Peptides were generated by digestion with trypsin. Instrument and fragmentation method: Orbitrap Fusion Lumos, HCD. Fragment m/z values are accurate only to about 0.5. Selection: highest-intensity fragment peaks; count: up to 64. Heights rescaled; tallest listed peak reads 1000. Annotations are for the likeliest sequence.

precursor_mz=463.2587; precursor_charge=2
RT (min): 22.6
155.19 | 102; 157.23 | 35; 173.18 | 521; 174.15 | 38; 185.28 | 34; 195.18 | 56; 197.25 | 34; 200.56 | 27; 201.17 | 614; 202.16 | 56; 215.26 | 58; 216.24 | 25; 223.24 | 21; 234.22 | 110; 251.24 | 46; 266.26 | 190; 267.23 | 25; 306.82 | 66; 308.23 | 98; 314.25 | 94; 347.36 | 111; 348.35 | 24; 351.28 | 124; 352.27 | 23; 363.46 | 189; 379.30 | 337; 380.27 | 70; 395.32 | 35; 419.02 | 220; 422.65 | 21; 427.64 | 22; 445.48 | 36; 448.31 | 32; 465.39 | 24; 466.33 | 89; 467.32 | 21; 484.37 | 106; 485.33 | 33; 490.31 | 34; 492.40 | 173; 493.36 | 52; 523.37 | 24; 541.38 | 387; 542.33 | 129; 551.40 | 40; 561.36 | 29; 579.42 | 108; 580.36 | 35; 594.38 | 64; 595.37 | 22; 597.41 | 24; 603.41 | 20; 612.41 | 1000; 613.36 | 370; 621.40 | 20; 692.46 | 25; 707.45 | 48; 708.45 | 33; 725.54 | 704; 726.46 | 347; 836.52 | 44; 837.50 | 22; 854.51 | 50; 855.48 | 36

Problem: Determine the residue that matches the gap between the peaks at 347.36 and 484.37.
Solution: Subtraction gives 137.01, which matches the residue mass of histidine (H) (137.06).

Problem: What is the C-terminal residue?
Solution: Lysine (K).

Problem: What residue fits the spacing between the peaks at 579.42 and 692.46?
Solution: Difference 113.04, in line with leucine or isoleucine (L/I) (residue mass 113.08).

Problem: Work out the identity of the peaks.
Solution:
  173.18 a2
  201.17 b2
  234.22 y2
  314.25 b3
  347.36 y3
  363.46 y7(2+)
  419.02 y8-18(2+)
  466.33 y4-18
  484.37 y4
  485.33 y4 M+1
  523.37 y5-18
  541.38 y5
  542.33 y5 M+1
  551.40 a6
  561.36 b6-18
  579.42 b6
  580.36 b6 M+1
  594.38 y6-18
  612.41 y6
  613.36 y6 M+1
  692.46 b7
  707.45 y7-18
  725.54 y7
  726.46 y7 M+1
  836.52 y8-18
  854.51 y8

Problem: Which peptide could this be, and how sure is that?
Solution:
1) AEIAGHISK, 99%

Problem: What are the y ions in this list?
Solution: y2, y3, y4, y5, y6, y7 and y8.

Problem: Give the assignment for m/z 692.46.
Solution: That's b7 at m/z 692.46, in other words the first 7 residues (AEIAGHI), charge 1+.